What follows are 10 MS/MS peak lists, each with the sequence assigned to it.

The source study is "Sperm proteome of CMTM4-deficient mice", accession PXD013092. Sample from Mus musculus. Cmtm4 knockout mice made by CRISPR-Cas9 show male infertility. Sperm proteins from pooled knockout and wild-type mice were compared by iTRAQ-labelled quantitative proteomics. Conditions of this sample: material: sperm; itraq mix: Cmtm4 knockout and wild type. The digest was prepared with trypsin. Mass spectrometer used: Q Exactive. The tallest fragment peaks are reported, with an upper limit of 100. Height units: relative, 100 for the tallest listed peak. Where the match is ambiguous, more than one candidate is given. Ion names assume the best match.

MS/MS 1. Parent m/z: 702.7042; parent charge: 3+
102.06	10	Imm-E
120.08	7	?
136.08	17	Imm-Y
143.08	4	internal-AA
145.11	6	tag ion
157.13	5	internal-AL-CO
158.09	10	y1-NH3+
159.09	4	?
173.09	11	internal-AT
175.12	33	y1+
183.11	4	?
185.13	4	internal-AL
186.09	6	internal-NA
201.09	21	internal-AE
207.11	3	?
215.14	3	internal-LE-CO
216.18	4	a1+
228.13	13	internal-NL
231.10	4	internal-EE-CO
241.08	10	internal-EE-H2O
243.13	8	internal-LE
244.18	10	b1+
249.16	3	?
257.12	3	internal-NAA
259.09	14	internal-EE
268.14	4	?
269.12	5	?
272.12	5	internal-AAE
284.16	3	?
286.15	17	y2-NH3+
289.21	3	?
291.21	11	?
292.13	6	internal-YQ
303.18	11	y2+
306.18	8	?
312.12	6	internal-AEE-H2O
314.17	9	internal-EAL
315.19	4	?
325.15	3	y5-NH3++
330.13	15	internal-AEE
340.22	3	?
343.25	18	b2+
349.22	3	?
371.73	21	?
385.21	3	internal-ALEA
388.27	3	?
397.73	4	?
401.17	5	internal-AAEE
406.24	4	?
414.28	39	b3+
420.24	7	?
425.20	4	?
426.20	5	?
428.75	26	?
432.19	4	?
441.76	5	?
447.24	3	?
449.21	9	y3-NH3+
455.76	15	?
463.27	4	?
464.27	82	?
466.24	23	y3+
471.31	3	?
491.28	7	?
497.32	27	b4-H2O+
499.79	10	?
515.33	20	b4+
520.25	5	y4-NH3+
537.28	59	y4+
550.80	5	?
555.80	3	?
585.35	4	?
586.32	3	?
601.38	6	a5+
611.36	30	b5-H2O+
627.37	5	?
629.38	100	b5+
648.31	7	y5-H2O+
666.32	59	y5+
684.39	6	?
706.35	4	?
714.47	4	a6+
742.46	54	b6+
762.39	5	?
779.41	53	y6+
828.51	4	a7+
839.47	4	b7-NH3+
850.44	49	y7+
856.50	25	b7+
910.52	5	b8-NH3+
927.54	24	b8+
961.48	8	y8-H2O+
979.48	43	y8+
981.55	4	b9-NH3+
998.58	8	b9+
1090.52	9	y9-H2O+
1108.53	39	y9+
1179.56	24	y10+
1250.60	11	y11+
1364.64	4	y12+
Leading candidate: [iTRAQ4plex]-VVATNLNAAEEALEAYQR (99%)

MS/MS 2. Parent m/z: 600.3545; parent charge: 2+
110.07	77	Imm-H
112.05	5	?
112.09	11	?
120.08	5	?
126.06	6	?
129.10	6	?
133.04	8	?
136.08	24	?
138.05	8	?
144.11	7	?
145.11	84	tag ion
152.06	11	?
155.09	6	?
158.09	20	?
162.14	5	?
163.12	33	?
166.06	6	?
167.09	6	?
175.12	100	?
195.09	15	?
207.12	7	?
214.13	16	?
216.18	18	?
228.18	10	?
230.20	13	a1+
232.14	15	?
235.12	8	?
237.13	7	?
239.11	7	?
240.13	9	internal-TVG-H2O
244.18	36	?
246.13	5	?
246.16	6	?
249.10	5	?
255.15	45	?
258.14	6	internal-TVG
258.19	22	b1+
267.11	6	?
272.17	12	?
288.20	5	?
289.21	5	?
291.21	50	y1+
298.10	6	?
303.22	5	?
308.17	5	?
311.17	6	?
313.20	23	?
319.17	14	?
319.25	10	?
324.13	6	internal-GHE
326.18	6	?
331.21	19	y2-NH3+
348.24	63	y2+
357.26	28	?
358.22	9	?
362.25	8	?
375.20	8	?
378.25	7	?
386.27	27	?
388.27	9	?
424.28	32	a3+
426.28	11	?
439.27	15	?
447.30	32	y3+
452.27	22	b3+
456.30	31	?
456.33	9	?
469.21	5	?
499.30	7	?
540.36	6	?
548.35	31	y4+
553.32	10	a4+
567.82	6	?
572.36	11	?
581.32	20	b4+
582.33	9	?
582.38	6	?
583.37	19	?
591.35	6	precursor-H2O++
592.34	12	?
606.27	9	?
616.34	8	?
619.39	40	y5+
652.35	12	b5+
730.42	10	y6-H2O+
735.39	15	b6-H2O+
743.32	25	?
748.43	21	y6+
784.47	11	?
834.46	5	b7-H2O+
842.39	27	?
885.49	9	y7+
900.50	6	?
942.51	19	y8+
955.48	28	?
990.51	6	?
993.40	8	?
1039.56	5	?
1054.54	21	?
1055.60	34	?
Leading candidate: [iTRAQ4plex]-LGHEATVGK[iTRAQ4plex] (99%)

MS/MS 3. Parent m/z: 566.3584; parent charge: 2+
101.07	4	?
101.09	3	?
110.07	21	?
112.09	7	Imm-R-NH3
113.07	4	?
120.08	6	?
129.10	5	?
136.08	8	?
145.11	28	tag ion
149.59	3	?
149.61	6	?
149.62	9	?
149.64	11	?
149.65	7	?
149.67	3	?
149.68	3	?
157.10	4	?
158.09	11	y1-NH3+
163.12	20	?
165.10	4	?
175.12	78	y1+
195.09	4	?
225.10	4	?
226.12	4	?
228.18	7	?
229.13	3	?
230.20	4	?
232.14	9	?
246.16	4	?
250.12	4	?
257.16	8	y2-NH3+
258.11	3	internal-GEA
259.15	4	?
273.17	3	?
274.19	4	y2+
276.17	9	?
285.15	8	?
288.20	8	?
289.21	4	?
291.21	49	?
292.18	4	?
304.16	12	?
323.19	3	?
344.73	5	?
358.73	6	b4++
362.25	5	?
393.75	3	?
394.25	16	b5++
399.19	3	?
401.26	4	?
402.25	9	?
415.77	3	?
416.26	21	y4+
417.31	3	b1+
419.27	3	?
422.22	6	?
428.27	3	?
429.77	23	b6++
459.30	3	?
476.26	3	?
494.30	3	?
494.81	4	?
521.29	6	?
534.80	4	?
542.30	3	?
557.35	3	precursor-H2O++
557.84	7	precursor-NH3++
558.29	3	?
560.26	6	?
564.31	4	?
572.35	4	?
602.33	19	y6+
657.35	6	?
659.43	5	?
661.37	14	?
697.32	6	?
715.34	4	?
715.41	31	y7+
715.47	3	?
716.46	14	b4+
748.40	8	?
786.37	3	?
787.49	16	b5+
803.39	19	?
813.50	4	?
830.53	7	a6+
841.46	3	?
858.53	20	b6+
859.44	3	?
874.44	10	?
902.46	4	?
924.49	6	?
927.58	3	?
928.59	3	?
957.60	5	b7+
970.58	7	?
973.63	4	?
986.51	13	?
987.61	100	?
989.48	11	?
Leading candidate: [iTRAQ4plex]-K[iTRAQ4plex]LGEAAVR (95%)

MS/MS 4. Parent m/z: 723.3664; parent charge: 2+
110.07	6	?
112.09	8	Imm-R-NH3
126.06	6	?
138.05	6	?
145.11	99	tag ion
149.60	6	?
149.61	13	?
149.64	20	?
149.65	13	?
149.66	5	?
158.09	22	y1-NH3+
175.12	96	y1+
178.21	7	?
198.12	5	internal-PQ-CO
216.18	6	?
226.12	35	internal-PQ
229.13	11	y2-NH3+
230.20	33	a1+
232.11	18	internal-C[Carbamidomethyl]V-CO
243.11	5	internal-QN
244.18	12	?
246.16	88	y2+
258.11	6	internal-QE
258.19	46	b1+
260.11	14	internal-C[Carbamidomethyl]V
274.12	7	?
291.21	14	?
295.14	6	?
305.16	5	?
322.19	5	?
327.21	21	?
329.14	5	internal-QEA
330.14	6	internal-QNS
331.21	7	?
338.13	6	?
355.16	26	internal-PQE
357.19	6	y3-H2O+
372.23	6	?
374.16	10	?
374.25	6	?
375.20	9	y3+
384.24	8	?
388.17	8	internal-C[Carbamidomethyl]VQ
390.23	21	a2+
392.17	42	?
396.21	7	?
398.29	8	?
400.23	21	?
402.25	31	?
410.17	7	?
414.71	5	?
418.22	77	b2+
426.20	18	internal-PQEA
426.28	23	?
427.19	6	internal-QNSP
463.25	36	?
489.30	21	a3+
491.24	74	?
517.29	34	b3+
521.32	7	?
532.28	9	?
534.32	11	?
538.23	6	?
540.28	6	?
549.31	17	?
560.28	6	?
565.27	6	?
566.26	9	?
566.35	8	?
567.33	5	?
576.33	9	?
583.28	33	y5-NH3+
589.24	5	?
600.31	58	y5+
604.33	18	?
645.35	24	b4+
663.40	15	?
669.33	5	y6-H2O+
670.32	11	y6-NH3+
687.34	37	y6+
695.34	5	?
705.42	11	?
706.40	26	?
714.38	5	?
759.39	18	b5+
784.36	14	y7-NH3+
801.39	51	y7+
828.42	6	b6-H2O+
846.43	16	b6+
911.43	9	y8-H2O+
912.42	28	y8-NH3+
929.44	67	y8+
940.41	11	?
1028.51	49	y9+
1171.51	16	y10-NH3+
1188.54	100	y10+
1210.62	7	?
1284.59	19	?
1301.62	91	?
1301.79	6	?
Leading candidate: [iTRAQ4plex]-LC[Carbamidomethyl]VQNSPQEAR (99%)

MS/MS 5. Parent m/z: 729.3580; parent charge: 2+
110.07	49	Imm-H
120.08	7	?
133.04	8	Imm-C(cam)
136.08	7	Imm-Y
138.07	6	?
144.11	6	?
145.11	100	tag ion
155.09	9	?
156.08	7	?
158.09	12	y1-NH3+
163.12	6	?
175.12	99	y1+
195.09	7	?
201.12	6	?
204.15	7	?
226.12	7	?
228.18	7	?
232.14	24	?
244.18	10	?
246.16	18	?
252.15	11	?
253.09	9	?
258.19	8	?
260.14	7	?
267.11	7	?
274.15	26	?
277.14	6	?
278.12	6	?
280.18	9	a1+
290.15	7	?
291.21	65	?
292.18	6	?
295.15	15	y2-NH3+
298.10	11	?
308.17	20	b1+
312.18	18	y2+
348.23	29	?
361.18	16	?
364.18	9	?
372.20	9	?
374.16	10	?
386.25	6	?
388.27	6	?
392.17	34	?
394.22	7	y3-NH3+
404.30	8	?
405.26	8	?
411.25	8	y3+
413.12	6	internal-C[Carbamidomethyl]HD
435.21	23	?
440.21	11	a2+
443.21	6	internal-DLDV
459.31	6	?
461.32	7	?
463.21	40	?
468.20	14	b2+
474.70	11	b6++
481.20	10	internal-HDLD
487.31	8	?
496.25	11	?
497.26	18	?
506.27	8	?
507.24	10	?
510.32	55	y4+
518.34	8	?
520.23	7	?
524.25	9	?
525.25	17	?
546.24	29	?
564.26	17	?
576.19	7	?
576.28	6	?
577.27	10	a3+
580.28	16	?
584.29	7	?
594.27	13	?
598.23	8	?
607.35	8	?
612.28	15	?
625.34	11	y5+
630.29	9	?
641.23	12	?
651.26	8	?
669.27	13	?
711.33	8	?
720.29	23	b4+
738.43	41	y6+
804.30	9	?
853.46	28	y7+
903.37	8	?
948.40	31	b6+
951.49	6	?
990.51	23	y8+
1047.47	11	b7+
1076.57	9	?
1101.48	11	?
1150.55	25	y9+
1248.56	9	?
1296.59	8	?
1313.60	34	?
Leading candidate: [iTRAQ4plex]-YC[Carbamidomethyl]HDLDVVHR (99%)

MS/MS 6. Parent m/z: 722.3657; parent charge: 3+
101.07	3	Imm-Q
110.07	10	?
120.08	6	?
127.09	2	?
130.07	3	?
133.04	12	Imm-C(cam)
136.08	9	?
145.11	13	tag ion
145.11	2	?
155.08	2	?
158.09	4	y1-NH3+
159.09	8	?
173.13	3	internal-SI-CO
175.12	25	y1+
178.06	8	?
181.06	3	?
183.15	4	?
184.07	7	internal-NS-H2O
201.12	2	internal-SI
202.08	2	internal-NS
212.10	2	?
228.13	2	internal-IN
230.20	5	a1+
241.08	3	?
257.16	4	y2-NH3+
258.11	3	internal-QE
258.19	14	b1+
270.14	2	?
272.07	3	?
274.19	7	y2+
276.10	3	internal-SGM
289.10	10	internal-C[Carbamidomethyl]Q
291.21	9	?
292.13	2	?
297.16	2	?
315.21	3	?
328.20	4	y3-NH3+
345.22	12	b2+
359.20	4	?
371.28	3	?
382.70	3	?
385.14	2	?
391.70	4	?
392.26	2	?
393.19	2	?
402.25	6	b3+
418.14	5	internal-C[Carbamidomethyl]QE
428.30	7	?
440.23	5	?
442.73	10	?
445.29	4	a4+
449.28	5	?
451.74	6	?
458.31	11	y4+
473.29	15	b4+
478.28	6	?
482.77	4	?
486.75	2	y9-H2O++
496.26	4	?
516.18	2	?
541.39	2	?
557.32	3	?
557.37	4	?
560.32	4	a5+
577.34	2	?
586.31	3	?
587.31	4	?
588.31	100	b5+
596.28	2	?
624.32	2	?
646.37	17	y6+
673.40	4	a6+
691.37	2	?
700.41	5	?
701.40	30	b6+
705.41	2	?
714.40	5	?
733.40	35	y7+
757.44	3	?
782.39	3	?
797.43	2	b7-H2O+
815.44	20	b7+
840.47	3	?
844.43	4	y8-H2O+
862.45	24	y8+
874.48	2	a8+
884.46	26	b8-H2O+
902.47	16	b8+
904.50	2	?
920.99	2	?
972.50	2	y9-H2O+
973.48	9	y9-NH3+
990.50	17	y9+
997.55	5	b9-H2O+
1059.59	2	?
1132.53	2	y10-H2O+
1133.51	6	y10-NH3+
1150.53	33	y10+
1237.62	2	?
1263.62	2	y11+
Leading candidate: [iTRAQ4plex]-ISGADINSIC[Carbamidomethyl]QESGMLAVR (99%)

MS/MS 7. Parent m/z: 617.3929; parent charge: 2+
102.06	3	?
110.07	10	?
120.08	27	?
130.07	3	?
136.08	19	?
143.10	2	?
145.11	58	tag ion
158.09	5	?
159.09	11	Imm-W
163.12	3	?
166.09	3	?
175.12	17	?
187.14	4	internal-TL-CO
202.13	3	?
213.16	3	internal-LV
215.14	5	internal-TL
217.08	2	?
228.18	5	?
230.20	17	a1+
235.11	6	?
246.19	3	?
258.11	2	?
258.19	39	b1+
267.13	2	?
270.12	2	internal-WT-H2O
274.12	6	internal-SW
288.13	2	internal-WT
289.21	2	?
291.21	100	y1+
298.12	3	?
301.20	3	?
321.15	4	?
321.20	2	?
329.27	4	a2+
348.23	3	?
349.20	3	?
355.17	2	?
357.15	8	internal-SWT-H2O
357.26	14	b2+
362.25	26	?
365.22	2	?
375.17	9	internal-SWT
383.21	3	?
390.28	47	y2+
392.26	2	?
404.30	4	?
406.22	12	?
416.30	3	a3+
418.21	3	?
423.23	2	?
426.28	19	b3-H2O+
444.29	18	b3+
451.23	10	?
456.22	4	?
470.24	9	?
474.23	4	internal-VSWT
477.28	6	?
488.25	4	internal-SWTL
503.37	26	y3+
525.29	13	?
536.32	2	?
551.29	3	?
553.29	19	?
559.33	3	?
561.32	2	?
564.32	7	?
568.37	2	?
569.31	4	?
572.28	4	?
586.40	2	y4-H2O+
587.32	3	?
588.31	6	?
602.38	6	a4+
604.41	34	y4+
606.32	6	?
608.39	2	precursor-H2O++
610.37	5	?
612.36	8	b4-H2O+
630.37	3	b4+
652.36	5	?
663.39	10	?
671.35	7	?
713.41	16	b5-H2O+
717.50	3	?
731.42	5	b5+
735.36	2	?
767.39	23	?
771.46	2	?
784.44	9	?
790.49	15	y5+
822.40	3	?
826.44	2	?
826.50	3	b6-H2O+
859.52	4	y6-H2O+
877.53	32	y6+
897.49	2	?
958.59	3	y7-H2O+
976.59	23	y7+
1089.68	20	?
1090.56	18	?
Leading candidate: [iTRAQ4plex]-IVSWTLVK[iTRAQ4plex] (99%)

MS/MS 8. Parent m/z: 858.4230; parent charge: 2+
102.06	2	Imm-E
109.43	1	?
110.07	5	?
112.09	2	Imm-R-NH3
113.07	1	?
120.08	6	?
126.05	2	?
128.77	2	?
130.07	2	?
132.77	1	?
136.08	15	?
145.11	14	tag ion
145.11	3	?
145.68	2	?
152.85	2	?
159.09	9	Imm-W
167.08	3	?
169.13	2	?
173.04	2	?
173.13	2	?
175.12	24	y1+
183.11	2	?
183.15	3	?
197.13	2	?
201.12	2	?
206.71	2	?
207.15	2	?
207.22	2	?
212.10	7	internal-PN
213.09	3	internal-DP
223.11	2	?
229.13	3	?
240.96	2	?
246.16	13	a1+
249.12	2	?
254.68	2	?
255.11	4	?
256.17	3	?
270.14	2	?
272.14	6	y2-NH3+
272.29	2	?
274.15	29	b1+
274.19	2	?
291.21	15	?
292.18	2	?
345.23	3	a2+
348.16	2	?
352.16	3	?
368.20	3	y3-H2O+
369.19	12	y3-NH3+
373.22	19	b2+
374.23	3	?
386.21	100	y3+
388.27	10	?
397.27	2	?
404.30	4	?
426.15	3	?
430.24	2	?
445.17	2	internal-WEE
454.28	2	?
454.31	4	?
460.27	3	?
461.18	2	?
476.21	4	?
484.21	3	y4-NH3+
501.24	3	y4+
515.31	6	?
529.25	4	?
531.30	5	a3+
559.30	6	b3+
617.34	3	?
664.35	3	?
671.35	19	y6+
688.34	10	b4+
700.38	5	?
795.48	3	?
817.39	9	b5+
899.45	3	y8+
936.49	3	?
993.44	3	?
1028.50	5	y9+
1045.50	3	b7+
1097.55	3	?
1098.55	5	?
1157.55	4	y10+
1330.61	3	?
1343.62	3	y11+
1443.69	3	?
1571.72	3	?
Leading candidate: [iTRAQ4plex]-EVWEELDGLDPNR (99%)

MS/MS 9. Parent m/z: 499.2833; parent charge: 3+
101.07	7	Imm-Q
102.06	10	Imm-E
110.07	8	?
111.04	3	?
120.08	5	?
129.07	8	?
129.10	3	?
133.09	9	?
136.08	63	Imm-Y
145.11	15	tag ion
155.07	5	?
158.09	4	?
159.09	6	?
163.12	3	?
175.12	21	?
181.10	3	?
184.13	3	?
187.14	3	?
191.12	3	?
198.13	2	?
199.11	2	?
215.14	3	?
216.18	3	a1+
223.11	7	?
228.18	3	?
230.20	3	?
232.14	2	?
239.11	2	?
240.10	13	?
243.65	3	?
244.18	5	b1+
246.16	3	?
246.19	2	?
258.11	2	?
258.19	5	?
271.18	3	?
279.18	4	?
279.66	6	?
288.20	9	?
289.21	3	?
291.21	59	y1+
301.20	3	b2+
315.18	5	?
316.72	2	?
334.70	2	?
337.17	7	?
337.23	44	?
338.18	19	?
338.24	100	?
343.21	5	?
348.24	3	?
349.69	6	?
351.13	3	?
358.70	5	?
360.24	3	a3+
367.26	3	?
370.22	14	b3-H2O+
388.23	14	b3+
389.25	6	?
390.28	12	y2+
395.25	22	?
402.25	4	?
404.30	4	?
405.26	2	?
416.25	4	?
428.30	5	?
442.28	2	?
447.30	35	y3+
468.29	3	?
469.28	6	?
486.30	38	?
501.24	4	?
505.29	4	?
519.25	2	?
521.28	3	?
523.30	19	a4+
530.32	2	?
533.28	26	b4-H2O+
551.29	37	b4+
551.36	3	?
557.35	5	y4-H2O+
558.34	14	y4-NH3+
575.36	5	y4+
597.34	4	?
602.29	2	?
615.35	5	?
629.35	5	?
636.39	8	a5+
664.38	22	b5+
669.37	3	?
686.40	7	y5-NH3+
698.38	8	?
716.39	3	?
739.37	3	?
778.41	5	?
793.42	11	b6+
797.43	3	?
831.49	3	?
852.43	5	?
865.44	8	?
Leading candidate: [iTRAQ4plex]-VGSYLEQQGVK[iTRAQ4plex] (99%)

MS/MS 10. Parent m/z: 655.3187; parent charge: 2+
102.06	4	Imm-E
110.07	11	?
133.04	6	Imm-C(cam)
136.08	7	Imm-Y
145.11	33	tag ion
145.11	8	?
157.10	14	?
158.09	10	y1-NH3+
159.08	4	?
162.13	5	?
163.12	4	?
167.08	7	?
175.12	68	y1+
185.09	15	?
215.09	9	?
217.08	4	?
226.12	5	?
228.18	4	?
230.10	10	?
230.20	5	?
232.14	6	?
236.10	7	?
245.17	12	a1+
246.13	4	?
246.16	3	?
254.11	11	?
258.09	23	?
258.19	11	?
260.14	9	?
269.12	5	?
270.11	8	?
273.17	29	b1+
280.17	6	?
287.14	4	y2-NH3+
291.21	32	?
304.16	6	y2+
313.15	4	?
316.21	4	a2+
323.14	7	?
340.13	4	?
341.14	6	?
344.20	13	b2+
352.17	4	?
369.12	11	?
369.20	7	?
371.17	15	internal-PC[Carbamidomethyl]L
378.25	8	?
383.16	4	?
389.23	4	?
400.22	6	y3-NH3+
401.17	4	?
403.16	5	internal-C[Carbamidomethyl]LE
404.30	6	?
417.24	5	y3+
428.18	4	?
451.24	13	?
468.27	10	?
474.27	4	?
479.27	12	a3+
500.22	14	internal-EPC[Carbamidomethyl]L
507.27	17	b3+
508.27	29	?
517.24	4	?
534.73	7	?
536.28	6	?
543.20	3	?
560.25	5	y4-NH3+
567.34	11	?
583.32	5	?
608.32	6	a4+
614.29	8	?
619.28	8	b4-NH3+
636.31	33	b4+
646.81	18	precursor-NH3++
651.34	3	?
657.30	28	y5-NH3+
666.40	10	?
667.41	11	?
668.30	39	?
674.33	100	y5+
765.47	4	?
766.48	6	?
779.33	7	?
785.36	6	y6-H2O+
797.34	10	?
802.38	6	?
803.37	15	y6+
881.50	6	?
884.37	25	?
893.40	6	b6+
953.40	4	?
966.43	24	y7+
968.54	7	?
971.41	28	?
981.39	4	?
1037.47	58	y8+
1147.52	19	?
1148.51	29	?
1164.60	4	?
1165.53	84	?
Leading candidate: [iTRAQ4plex]-QAYEPC[Carbamidomethyl]LER (99%)